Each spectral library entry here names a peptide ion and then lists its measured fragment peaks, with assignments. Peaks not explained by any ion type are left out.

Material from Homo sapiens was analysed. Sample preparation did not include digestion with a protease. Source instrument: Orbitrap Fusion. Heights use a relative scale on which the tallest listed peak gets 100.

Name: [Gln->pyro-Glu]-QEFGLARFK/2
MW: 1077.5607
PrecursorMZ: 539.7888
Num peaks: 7
120.08 100 imm F
129.10 59 y1-H2O+
147.11 13 y1+
521.32 29 y4+
634.40 9 y5+
691.43 34 y6+
838.50 6 y7+
Conf.: 0.99

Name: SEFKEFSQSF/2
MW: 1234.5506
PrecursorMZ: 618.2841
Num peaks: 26
101.07 15 imm Q
102.05 12 imm E
120.08 100 imm F
166.09 96 y1+
189.09 65 a2+
199.07 11 b2-H2O+
216.10 14 internal SQ
217.08 62 b2+
235.11 16 y2-H2O+
253.12 64 y2+
276.17 29 internal FK
346.14 8 b3-H2O+
363.17 9 y3-H2O+
364.15 14 b3+
387.20 8 internal EFK-H2O
405.21 21 internal EFK
492.25 9 b4+
603.28 41 b5-H2O+
621.29 31 b5+
750.35 8 b6-H2O+
768.36 16 b6+
837.38 13 b7-H2O+
854.40 10 y7-H2O+
855.38 8 b7+
872.41 18 y7+
1019.48 11 y8+
Conf.: 0.99

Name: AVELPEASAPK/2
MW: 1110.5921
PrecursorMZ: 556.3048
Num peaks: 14
129.10 45 y1-H2O+
143.12 51 a2+
147.11 11 y1+
171.11 41 b2+
227.10 8 internal PE
244.17 21 y2+
298.14 14 internal PEA
300.16 23 b3+
350.19 34 y7++
385.17 8 internal PEAS
456.21 9 internal PEASA
699.37 100 y7+
812.46 9 y8+
941.50 17 y9+
Conf.: 0.99

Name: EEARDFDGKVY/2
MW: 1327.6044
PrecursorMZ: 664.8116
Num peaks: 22
136.08 7 imm Y
182.08 11 y1+
186.12 30 internal GK
231.10 8 a2+
259.09 4 b2+
281.15 9 y2+
285.19 3 internal GKV
468.22 4 b4-H2O+
486.23 3 b4+
515.73 3 b9-H2O++
574.27 68 b10++
583.25 6 b5-H2O+
601.26 11 b5+
730.32 11 b6-H2O+
748.33 6 b6+
845.34 31 b7-H2O+
863.35 100 b7+
902.36 45 b8-H2O+
920.38 85 b8+
1030.46 9 b9-H2O+
1048.47 85 b9+
1129.53 65 b10-H2O+
Conf.: 0.99

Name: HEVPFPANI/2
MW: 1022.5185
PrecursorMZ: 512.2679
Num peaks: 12
110.07 18 imm H
229.12 30 y2-NH3+
246.15 10 y2+
267.11 43 b2+
283.14 15 internal PAN
338.18 21 a3+
348.17 54 b3-H2O+
366.18 64 b3+
397.21 10 y4-NH3+
582.30 21 a5+
610.30 100 b5+
778.39 10 b7+
Conf.: 0.99